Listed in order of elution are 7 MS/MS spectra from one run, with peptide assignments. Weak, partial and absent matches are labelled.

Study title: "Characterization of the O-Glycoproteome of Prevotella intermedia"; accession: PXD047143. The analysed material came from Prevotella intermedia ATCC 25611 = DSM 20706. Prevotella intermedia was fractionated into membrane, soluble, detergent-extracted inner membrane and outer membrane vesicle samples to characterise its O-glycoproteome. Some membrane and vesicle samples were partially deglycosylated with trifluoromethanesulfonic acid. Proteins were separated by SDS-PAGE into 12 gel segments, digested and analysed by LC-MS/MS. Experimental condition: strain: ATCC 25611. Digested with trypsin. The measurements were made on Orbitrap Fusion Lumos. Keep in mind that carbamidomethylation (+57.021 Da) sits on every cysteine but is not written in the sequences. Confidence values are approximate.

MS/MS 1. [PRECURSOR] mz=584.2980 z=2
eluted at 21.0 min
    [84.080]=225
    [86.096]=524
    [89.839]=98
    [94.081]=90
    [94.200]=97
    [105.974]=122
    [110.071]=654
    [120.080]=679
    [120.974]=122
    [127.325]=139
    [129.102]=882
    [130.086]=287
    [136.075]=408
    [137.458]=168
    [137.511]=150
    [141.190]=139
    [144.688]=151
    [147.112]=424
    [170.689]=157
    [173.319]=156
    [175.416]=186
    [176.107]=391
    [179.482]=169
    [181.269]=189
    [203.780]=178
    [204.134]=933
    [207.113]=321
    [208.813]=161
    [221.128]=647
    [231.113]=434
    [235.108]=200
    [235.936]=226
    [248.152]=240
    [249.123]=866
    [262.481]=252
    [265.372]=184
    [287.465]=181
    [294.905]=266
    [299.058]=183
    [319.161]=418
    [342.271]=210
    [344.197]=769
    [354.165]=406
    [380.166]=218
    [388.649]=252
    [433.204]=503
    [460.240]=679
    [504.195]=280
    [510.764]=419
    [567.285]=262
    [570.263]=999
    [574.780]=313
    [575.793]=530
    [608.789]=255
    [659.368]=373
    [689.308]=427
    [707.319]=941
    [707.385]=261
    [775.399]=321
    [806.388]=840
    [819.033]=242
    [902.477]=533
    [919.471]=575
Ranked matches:
* FTIVHHNN[+0.9840]GK	98%
Modified residues: deamidation on N8; Calculated monoisotopic mass: 1166.5833 Da; Share of listed intensity explained: 58%; Order not fixed by the main ion series: none
Assigned peaks: 147.112 y1, 204.134 y2, 319.161 y3, 433.204 y4, 570.263 y5, 707.319 y6, 354.165 y6++, 806.388 y7, 919.471 y8, 460.240 y8++, 510.764 y9++, 249.123 b2, 129.102 y1-H2O, 130.086 y1-NH3, 231.113 b2-H2O, 344.197 b3-H2O, 221.128 a2, 504.195 int(HHNN[+0.9840]), 84.080 imm K-NH3, 86.096 imm L/I, 110.071 imm H, 120.080 imm F

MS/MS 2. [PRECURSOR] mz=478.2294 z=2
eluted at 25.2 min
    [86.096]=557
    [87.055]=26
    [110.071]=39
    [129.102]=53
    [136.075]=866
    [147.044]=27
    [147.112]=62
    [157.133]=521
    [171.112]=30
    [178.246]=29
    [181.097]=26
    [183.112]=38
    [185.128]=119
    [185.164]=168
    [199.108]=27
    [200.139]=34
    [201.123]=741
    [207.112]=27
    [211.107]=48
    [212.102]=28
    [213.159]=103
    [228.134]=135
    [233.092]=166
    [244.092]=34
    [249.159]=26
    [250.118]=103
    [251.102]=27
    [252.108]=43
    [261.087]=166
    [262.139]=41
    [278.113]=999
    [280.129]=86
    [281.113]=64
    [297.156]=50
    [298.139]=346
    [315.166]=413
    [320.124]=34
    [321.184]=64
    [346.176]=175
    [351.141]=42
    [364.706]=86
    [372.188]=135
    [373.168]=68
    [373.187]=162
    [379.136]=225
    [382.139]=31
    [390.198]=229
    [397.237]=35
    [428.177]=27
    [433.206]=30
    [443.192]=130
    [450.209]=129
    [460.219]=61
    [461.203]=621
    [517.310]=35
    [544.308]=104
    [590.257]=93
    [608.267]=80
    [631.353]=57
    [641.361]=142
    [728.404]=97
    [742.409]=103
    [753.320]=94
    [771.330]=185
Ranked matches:
* ALYW[+31.9898]QDK	75%
Assigned peaks: 147.112 y1, 262.139 y2, 390.198 y3, 608.267 y4, 771.330 y5, 185.128 b2, 129.102 y1-H2O, 372.188 y3-H2O, 373.168 y3-NH3, 590.257 y4-H2O, 753.320 y5-H2O, 157.133 a2, 86.096 imm L/I, 136.075 imm Y

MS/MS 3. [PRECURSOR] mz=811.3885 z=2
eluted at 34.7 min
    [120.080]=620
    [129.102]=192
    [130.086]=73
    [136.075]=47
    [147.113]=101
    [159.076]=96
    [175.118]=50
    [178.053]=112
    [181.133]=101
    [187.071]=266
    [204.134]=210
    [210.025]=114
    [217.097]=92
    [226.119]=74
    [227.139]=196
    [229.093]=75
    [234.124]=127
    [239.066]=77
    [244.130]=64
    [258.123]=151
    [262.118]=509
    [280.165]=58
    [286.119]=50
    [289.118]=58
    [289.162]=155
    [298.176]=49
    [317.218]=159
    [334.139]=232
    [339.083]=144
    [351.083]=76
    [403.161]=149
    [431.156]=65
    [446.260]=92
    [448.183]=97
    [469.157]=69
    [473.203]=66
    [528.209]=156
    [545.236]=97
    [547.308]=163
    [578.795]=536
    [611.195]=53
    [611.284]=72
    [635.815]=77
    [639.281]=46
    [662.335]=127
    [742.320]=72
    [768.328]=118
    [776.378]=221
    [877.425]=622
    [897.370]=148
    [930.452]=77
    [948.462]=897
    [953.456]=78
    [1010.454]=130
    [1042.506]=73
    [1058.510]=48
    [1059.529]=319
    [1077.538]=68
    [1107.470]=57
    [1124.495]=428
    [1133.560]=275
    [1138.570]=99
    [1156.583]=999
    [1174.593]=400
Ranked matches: not identified

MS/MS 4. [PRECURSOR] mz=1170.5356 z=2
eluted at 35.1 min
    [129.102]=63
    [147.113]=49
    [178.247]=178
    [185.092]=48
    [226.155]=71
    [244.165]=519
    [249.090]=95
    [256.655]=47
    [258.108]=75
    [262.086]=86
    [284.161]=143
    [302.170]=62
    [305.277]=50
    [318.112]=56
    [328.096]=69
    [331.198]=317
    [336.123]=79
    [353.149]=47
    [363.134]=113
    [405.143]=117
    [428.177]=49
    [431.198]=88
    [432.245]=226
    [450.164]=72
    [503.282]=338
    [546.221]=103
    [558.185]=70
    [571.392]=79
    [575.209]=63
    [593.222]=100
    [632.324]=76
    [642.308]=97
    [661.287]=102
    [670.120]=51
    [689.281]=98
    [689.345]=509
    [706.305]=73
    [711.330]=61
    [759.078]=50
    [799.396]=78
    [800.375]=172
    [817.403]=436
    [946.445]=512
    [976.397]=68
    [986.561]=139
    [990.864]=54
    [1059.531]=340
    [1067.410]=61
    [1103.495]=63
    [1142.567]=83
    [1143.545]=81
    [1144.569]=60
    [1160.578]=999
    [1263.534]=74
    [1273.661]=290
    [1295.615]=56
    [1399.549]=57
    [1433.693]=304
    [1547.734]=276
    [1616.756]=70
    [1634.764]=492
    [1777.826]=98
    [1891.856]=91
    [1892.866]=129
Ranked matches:
* LSTM[+15.9949]NE[+14.0157]SNCITLEQGEATSPK	90%
Modified residues: oxidation on M4 and methylation on E6; Calculated monoisotopic mass: 2339.0621 Da; Share of listed intensity explained: 84%; Order not fixed by the main ion series: L1-T3
Assigned peaks: 147.113 y1, 244.165 y2, 331.198 y3, 432.245 y4, 503.282 y5, 632.324 y6, 689.345 y7, 817.403 y8, 946.445 y9, 1059.531 y10, 1160.578 y11, 1273.661 y12, 1433.693 y13, 1547.734 y14, 1634.764 y15, 1777.826 y16, 1891.856 y17, 302.170 b3, 706.305 b6, 1067.410 b9, 129.102 y1-H2O, 226.155 y2-H2O, 799.396 y8-H2O, 800.375 y8-NH3, 1142.567 y11-H2O, 1143.545 y11-NH3, 1616.756 y15-H2O, 284.161 b3-H2O, 431.198 b4-H2O, 546.221 b5-NH3, 642.308 b6-CH4SO, 689.281 b6-NH3, 1263.534 b11-H2O, 185.092 int(SP), 249.090 int(TM[+15.9949]), 258.108 int(NE[+14.0157]), 262.086 int(M[+15.9949]N), 318.112 int(STM[+15.9949]-H2O), 336.123 int(STM[+15.9949]), 363.134 int(TM[+15.9949]N), 405.143 int(M[+15.9949]NE[+14.0157]), 450.164 int(STM[+15.9949]N), 1892.866 y17 isotope

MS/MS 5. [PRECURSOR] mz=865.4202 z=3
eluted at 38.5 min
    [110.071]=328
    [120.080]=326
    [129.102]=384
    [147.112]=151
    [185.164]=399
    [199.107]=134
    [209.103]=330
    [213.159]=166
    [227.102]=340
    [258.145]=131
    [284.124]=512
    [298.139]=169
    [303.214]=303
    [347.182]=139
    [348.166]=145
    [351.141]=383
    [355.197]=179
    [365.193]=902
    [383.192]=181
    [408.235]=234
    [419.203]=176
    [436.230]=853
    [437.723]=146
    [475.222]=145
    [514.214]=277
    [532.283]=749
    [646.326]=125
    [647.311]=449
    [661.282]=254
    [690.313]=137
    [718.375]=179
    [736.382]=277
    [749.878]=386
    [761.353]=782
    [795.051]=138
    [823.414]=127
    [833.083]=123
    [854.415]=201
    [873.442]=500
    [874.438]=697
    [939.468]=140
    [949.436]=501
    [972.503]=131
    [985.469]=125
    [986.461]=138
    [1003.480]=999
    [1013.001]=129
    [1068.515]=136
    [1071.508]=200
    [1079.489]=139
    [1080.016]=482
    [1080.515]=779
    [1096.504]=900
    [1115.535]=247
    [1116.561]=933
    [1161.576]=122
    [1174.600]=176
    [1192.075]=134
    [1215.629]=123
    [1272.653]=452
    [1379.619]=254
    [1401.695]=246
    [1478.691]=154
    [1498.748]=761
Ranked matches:
* LNHAPEATDFPEGVIELNN[+0.9840]NDRK	85%
* LNHAPEATDFPEGVIELN[+0.9840]NNDRK	15%
Modified residues: deamidation on N19; Calculated monoisotopic mass: 2593.2409 Da; Share of listed intensity explained: 85%; Order not fixed by the main ion series: L1-H3, P5-D9, N20-D21
Assigned peaks (best match): 147.112 y1, 303.214 y2, 532.283 y4, 647.311 y5, 761.353 y6, 874.438 y7, 437.723 y7++, 1003.480 y8, 1116.561 y9, 1215.629 y10, 1272.653 y11, 1401.695 y12, 1498.748 y13, 749.878 y13++, 823.414 y14++, 1080.016 y19++, 1115.535 y20++, 365.193 b3, 436.230 b4, 949.436 b9, 475.222 b9++, 1096.504 b10, 1379.619 b13, 690.313 b13++, 1478.691 b14, 129.102 y1-H2O, 985.469 y8-H2O, 986.461 y8-NH3, 1071.508 y19-NH3++, 347.182 b3-H2O, 348.166 b3-NH3, 419.203 b4-NH3, 408.235 a4, 1068.515 a10, 185.164 int(VI-CO), 199.107 int(PE-CO), 209.103 int(HA), 213.159 int(VI), 227.102 int(PE), 284.124 int(PEG), 298.139 int(APE), 383.192 int(PEGV), 514.214 int(PEATD), 661.282 int(PEATDF), 110.071 imm H, 120.080 imm F, 1080.515 y19++ isotope

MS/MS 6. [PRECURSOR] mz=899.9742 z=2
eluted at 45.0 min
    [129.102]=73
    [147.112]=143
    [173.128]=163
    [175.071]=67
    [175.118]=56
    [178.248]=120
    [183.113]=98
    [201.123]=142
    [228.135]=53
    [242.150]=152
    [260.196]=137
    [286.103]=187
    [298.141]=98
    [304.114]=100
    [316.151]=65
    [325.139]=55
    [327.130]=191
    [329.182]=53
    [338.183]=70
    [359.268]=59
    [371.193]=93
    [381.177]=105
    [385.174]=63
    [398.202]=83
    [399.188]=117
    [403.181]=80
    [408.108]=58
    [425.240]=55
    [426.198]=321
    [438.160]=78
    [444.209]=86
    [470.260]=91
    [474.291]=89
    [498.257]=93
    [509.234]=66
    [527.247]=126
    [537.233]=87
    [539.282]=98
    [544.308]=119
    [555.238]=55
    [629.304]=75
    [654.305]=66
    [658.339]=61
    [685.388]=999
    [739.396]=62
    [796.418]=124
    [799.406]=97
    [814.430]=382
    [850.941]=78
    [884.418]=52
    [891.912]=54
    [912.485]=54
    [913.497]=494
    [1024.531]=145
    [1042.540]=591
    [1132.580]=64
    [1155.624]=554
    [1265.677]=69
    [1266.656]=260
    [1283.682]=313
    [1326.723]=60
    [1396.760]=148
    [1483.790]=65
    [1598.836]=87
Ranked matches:
* VTN[+0.9840]SIQLEVEPNDVIK	99%
Modified residues: deamidation on N3; Calculated monoisotopic mass: 1797.9360 Da; Share of listed intensity explained: 77%; Order not fixed by the main ion series: V1-T2, P11-N12
Assigned peaks: 147.112 y1, 260.196 y2, 359.268 y3, 474.291 y4, 685.388 y6, 814.430 y7, 913.497 y8, 1042.540 y9, 1155.624 y10, 1283.682 y11, 1396.760 y12, 1483.790 y13, 1598.836 y14, 201.123 b2, 316.151 b3, 403.181 b4, 129.102 y1-H2O, 796.418 y7-H2O, 1024.531 y9-H2O, 1265.677 y11-H2O, 1266.656 y11-NH3, 183.113 b2-H2O, 298.141 b3-H2O, 385.174 b4-H2O, 498.257 b5-H2O, 739.396 b7-H2O, 173.128 a2, 242.150 int(IQ), 286.103 int(TN[+0.9840]S-H2O), 304.114 int(TN[+0.9840]S), 327.130 int(PND), 329.182 int(SIQ), 371.193 int(QLE), 426.198 int(PNDV), 444.209 int(N[+0.9840]SIQ), 470.260 int(QLEV), 539.282 int(PNDVI)

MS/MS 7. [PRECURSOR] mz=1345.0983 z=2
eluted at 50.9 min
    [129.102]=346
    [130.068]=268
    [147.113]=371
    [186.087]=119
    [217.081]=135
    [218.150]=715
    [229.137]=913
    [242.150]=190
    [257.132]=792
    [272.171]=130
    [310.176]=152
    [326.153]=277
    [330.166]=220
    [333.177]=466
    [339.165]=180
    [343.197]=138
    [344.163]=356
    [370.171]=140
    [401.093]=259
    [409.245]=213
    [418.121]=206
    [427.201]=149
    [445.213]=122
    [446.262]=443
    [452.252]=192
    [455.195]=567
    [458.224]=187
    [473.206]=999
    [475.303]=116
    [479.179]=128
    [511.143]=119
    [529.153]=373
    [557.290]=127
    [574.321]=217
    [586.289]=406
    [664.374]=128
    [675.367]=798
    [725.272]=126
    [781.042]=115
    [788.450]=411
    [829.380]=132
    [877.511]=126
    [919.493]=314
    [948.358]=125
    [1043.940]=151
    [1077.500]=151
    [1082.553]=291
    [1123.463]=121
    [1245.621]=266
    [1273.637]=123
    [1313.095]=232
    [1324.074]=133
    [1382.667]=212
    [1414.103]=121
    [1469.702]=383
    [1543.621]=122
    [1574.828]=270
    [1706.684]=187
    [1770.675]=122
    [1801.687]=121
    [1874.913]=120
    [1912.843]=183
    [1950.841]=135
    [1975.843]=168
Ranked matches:
* [+26.0157]-VMSELQDM[+15.9949]DESHYYMITQLDAK	90%
Modified residues: an acetaldehyde adduct on the N-terminus and oxidation on M8; Calculated monoisotopic mass: 2688.1757 Da; Share of listed intensity explained: 68%; Order not fixed by the main ion series: V1-M2, M8-E10
Assigned peaks: 147.113 y1, 218.150 y2, 333.177 y3, 446.262 y4, 574.321 y5, 675.367 y6, 788.450 y7, 919.493 y8, 1082.553 y9, 1245.621 y10, 1382.667 y11, 1469.702 y12, 1975.843 y16, 257.132 b2, 344.163 b3, 473.206 b4, 586.289 b5, 829.380 b7, 129.102 y1-H2O, 557.290 y5-NH3, 1043.940 y17-NH3++, 326.153 b3-H2O, 455.195 b4-H2O, 229.137 a2, 445.213 a4, 1313.095 precursor-CH4SO++, 217.081 int(SE), 242.150 int(LQ), 330.166 int(SEL), 343.197 int(ITQ), 458.224 int(SELQ)